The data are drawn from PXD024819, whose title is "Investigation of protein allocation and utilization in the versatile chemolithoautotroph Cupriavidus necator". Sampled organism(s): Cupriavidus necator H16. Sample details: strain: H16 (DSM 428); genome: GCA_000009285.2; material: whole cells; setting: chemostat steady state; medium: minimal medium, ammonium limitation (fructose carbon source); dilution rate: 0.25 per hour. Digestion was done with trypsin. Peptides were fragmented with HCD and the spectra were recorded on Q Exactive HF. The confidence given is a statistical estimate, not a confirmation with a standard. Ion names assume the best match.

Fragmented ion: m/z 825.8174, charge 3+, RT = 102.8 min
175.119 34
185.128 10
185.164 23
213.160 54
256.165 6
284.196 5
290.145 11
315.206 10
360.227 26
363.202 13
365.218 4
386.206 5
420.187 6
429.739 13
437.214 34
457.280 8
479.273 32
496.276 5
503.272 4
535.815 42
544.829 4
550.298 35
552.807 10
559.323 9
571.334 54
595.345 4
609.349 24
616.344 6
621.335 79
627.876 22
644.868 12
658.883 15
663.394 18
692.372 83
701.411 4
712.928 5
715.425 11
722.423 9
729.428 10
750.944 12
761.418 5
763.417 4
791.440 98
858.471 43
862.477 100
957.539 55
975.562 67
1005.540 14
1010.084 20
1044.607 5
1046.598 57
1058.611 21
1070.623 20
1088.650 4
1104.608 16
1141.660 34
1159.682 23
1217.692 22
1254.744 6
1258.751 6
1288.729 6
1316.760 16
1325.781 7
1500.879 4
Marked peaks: 175.12 y1; 185.13 int(IA); 185.16 a2; 213.16 b2; 256.17 int(ALA); 284.20 int(VIA); 290.15 y2; 360.23 b3; 363.20 int(PPPA); 365.22 int(PAPV); 420.19 y3-NH3; 437.21 y3; 457.28 b4; 496.28 int(PVGLE); 550.30 y4; 559.32 int(PPPAPV); 571.33 y11-H2O^2; 595.35 int(PVGLEV); 621.34 y5; 692.37 y6; 722.42 b7; 750.94 y14^2; 791.44 y7; 862.48 y8; 975.56 b10; 1010.08 y20^2; 1046.60 y10; 1058.61 y21^2; 1088.65 b11; 1159.68 y11; 1217.69 b12; 1258.75 y12; 1316.76 b13; 1500.88 b15
Putative peptide: VLFPPPAPVGLEVIALAVAALFDR 0.99
Precursor error: +0.1 ppm
Intensity explained: 68%
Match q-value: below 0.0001
Organism: Cupriavidus necator
Precursor neutral mass: 2474.430 Da
Stretches of unproven order: V1-L2, P5-A7, P8-G10